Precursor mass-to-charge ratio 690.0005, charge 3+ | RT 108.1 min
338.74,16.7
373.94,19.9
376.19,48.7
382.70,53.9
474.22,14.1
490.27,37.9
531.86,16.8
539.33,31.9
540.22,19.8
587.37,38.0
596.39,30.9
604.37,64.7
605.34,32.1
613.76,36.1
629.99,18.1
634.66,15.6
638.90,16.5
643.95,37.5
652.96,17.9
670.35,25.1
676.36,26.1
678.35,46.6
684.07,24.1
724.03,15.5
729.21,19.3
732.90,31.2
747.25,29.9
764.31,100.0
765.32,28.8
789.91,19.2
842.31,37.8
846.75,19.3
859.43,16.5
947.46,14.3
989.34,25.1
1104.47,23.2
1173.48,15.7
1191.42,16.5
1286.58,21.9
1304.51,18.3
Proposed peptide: MHESLMLFDSIC[Carbamidomethyl]NNK[TMT6plex]
Reliability: 99%
Other possibilities: none in contention
Molecular formula: C85[13C]4H143N22[15N]O27S3
Theoretical neutral mass: 2066.9790 Da
Matched intensity: 79%
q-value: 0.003
Order not shown by the fragments: M1-M6
Peak annotations: 376.19: y1 +K[TMT6plex] | 490.27: y2 +N | 604.37: y3 +N | 764.31: y4 +C[Carbamidomethyl] | 382.70: y4²⁺ | 613.76: y8²⁺ | 670.35: y9²⁺ +L | 729.21: b6 | 842.31: b7 +L | 989.34: b8 +F | 1104.47: b9 +D | 1191.42: b10 +S | 596.39: b10²⁺ | 1304.51: b11 +I | 652.96: b11²⁺ | 732.90: b12²⁺ +C[Carbamidomethyl] | 789.91: b13²⁺ +N | 846.75: b14²⁺ +N | 747.25: y4-NH3 | 859.43: y5-H2O | 947.46: y6-NH3 | 1173.48: b10-H2O | 587.37: b10-H2O²⁺ | 1286.58: b11-H2O | 643.95: b11-H2O²⁺ | 724.03: b12-H2O²⁺ | 684.07: prec-H2O³⁺ | 605.34: y3 13C | 765.32: y4 13C

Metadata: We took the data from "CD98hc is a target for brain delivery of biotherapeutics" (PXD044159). This sample is of Homo sapiens origin. Brain capillaries lysed in DDM buffer, sonicated, reduced/alkylated, TCA-precipitated, LysC/trypsin digested, TMT 10-plex labelled, pooled, high-pH reversed-phase fractionated into 8 fractions; LC-MS2/MS3 on Orbitrap Fusion. Digest: trypsin. MS instrument: Orbitrap Fusion | fragmentation: CID. Fragment tolerance: 0.5 m/z.